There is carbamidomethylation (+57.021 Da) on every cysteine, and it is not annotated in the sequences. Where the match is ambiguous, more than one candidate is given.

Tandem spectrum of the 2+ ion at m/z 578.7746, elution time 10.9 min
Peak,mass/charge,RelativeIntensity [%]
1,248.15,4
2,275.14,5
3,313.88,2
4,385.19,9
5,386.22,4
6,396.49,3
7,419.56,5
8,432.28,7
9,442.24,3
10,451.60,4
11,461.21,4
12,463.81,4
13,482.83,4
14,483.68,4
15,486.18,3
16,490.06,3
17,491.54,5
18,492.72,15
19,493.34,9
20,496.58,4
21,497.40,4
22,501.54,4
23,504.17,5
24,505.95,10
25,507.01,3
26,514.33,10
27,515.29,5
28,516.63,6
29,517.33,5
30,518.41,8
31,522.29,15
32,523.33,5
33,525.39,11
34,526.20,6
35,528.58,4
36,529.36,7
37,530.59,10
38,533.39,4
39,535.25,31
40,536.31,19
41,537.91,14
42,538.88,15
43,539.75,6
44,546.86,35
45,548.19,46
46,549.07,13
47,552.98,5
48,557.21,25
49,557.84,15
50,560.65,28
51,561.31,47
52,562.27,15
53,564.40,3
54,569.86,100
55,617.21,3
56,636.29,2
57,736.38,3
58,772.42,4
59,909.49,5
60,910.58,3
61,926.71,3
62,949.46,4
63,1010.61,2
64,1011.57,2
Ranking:
#1 (+43.01)-ETM(+15.99)TIHHTK | 0.65
#2 other | 0.35
Ions assigned:
- 248.15: y2
- 385.19: y3
- 492.72: y8++
- 505.95: b8++
- 522.29: y4 or b4
- 569.86: precursor-H2O++
- 736.38: y6
- 772.42: b6
- 909.49: b7
- 910.58: b7 iso1
- 1010.61: b8

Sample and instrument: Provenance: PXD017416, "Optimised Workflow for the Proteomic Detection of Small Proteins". Sampled organism(s): Bacillus subtilis subsp. subtilis str. 168. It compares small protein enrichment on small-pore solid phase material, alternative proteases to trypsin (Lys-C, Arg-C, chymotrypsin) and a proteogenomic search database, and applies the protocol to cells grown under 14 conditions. Sample conditions: strain: 168 trp+; material: cells; extract: Lys-C digest; method: LTQ Orbitrap Elite, CID. Protein cleavage by trypsin. These are CID spectra. Fragments were measured at unit resolution, so match them within 0.5 m/z.